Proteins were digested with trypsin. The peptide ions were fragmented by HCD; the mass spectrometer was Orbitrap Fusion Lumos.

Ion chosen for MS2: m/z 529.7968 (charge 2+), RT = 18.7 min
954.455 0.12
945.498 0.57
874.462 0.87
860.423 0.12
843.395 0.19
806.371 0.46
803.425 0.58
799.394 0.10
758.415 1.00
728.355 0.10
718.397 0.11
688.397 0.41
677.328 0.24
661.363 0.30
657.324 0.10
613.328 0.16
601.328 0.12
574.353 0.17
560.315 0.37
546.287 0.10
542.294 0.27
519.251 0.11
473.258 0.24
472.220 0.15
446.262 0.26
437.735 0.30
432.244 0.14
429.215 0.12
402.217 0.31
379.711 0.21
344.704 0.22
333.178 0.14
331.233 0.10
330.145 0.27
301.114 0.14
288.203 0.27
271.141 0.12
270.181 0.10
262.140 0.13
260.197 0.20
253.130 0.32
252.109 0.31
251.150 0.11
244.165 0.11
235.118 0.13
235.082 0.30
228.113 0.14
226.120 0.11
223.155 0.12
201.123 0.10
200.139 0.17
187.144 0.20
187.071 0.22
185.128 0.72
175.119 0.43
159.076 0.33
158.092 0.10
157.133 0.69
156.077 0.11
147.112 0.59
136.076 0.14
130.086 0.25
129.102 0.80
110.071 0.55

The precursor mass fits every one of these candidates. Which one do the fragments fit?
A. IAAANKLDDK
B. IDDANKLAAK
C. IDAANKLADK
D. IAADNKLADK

Choice D (IAADNKLADK). Tally of matched b and y ions: 9 for A, 4 for B, 10 for C and 15 for D.

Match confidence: almost certain
What each peak is: 129.102 y1-H2O | 130.086 y1-NH3 | 147.112 y1 | 157.133 a2 | 185.128 b2 | 262.140 y2 | 301.114 internal ADN | 333.178 y3 | 344.704 y6++ | 402.217 y7++ | 437.735 y8++ | 446.262 y4 | 473.258 y9++ | 574.353 y5 | 613.328 b6 | 688.397 y6 | 803.425 y7 | 874.462 y8 | 945.498 y9